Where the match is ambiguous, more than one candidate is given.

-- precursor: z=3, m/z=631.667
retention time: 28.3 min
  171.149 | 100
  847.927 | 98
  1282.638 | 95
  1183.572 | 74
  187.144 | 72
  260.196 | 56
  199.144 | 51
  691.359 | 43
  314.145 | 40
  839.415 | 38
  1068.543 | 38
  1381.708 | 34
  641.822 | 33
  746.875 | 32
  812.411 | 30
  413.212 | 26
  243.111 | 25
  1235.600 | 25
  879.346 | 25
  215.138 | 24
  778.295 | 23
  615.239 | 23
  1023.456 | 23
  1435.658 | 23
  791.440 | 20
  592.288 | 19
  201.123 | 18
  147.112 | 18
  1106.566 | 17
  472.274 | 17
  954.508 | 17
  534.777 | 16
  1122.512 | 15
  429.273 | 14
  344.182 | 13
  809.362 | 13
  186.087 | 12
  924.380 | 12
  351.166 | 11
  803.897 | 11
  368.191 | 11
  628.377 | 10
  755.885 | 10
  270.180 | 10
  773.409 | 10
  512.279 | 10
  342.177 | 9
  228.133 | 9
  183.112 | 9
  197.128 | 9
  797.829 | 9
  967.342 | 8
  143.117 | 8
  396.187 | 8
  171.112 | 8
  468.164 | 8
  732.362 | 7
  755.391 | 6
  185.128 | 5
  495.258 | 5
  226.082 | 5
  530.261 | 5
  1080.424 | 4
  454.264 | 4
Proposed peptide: VVANQVVDNYYRPDLK
Assignment confidence: 99%
Chemical formula: C85H133N23O26
Calculated mass: 1891.9792 Da
Explained intensity: 67%
Observed mass: 1891.979 Da
Order not shown by the fragments: P13-D14
Peak annotations:
  171.149 | 100 <a2>
  847.927 | 98 <y14 2+>
  1282.638 | 95 <y10>
  1183.572 | 74 <y9>
  187.144 | 72 <?>
  260.196 | 56 <y2>
  199.144 | 51 <b2>
  691.359 | 43 <y11 2+>
  314.145 | 40 <internal-ANQ>
  839.415 | 38 <y14-NH3 2+>
  1068.543 | 38 <y8>
  1381.708 | 34 <y11>
  641.822 | 33 <y10 2+>
  746.875 | 32 <y12-NH3 2+>
  812.411 | 30 <y13 2+>
  413.212 | 26 <internal-VANQ>
  243.111 | 25 <?>
  1235.600 | 25 <?>
  879.346 | 25 <?>
  215.138 | 24 <?>
  778.295 | 23 <?>
  615.239 | 23 <?>
  1023.456 | 23 <?>
  1435.658 | 23 <?>
  791.440 | 20 <y6>
  592.288 | 19 <y9 2+>
  201.123 | 18 <?>
  147.112 | 18 <y1>
  1106.566 | 17 <?>
  472.274 | 17 <y4>
  954.508 | 17 <y7>
  534.777 | 16 <y8 2+>
  1122.512 | 15 <?>
  429.273 | 14 <?>
  344.182 | 13 <?>
  809.362 | 13 <?>
  186.087 | 12 <internal-AN>
  924.380 | 12 <?>
  351.166 | 11 <?>
  803.897 | 11 <y13-NH3 2+>
  368.191 | 11 <?>
  628.377 | 10 <y5>
  755.885 | 10 <?>
  270.180 | 10 <b3>
  773.409 | 10 <?>
  512.279 | 10 <b5>
  342.177 | 9 <internal-NQV>
  228.133 | 9 <internal-QV>
  183.112 | 9 <?>
  197.128 | 9 <?>
  797.829 | 9 <?>
  967.342 | 8 <?>
  143.117 | 8 <internal-VA-CO>
  396.187 | 8 <?>
  171.112 | 8 <internal-VA>
  468.164 | 8 <?>
  732.362 | 7 <?>
  755.391 | 6 <y12 2+>
  185.128 | 5 <?>
  495.258 | 5 <b5-NH3>
  226.082 | 5 <?>
  530.261 | 5 <?>
  1080.424 | 4 <?>
  454.264 | 4 <y4-H2O>

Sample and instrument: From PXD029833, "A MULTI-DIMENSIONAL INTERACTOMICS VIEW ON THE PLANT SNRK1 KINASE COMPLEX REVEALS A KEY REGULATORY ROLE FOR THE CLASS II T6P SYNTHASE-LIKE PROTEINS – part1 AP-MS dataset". Organism: Arabidopsis thaliana. The proteins had been digested by trypsin.